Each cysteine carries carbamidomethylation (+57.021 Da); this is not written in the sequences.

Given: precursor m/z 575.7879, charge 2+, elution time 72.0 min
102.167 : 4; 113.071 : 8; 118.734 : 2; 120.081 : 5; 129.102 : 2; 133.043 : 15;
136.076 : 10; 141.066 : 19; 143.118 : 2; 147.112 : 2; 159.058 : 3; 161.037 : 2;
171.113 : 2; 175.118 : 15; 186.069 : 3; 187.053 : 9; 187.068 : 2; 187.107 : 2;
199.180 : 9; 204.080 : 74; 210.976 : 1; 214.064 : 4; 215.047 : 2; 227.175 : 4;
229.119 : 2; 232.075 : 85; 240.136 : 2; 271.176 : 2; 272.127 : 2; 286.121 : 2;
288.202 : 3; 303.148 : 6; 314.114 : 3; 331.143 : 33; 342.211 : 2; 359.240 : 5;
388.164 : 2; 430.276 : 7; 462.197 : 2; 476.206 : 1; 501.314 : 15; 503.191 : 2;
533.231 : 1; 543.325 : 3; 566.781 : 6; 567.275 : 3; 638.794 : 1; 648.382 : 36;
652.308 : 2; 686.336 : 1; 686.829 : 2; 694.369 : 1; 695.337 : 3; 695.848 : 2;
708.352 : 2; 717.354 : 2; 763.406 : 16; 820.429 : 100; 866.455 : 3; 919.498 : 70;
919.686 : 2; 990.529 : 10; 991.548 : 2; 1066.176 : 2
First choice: CAVGDFAAAIR
Assignment confidence: 0.99
Mods: only the fixed ones; Formula: C49H79N15O15S; Monoisotopic mass: 1149.5601 Da; Precursor error: +1.0 ppm; Share of listed intensity explained: 80%; Backbone bonds with an ion: 10 of 10; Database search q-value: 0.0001; Neutral mass: 1149.561 Da; Stretches of unproven order: none
Peak labels:
  120.081 imm. F
  133.043 a1
  143.118 internal AV-CO
  171.113 internal AV
  175.118 y1
  204.080 a2
  214.064 b2-H2O
  232.075 b2
  271.176 y2-NH3
  288.202 y2
  303.148 a3
  331.143 b3
  342.211 y3-NH3
  359.240 y3
  388.164 b4
  430.276 y4
  501.314 y5
  503.191 b5
  566.781 precursor-H2O²⁺
  567.275 precursor-NH3²⁺
  648.382 y6
  763.406 y7
  820.429 y8
  919.498 y9
  990.529 y10

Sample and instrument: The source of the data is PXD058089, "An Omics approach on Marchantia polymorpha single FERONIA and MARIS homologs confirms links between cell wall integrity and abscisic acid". Sample species: Marchantia polymorpha. Recorded for this sample: run type: fraction series; material: thallus with rhizoids; pooled conditions: Tak-1, Tak-2, Mpfer-1, Mpmri-1; extract: strong cation exchange fractionation; fraction: SCX fraction 7. The digestion used trypsin. Acquisition: HCD on Q Exactive Plus.